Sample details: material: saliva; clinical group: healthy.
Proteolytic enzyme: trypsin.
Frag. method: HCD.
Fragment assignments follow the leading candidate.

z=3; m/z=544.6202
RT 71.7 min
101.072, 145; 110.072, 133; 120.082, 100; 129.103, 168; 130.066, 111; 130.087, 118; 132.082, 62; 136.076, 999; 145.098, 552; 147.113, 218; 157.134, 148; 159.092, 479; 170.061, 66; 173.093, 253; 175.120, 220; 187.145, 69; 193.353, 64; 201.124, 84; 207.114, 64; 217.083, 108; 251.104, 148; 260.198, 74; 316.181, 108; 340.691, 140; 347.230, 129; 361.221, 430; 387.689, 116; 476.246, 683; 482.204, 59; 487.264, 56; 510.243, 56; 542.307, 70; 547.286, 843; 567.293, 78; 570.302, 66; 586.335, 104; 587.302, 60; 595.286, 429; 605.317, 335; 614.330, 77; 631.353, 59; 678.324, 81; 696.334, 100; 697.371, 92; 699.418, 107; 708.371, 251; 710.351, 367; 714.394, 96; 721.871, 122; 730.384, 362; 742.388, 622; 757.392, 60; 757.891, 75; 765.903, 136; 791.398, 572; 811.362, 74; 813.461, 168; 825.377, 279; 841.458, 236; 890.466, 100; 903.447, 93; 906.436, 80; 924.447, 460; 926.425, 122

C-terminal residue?
Lysine (K)

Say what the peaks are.
101.072	Imm-Q
129.103	y1-H2O
130.087	y1-NH3
145.098	a2
147.113	y1
159.092	Imm-W
173.093	b2
260.198	y2
347.230	y3
387.689	y6-NH3²⁺
586.335	a6
587.302	y5-H2O
605.317	y5
614.330	b6
678.324	b12-NH3²⁺
714.394	a7
721.871	y12-NH3²⁺
730.384	y12²⁺
742.388	b7
757.392	y13-NH3²⁺
757.891	y13-NH3²⁺+i
765.903	y13²⁺
791.398	y6
813.461	a8
841.458	b8
890.466	y7

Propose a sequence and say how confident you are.
TAIRN(+0.98)GQVWEESLK
Confidence: high, 98%

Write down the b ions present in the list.
b2, b6, b7 and b8.